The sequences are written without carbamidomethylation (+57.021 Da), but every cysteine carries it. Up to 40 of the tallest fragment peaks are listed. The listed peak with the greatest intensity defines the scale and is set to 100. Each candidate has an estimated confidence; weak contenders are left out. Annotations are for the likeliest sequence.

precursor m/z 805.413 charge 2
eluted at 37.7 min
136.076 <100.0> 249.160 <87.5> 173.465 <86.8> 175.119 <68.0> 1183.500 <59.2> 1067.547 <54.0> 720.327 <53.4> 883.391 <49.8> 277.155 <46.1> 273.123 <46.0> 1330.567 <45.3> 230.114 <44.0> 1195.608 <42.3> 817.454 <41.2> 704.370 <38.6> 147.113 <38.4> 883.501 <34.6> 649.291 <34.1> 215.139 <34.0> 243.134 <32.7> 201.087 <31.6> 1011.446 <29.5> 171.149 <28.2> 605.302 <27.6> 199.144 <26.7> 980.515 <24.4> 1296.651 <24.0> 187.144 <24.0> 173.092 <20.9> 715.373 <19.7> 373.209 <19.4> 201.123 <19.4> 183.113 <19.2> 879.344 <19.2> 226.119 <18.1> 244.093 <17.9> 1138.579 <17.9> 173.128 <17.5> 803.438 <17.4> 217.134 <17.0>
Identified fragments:
y1 +R: 175.12
y7: 605.30
y8 +V: 704.37
y9 +I: 817.45
y10 +Y: 980.52
y11 +S: 1067.55
y12 +A: 1138.58
y13 +G: 1195.61
y14 +T: 1296.65
b2 +EA: 201.09
a2: 173.09
internal TGA: 230.11
imm. Y: 136.08
ID: EALTGASYIVSSGGAAR (very strong)
Modified residues: none; Chemical formula: C68H112N20O25; Bond coverage: 10 of 16; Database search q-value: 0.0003

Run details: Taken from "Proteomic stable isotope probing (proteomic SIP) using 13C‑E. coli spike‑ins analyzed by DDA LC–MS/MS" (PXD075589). Sample details: organism: mouse gut microbiome with Escherichia coli spike-in; material: feces peptides spiked with E. coli peptides; treatment: 13C-labeled E. coli peptide spike-in; dose: 2 atom% 13C. enzyme=trypsin. How were the spectra acquired? On Orbitrap Fusion, using HCD.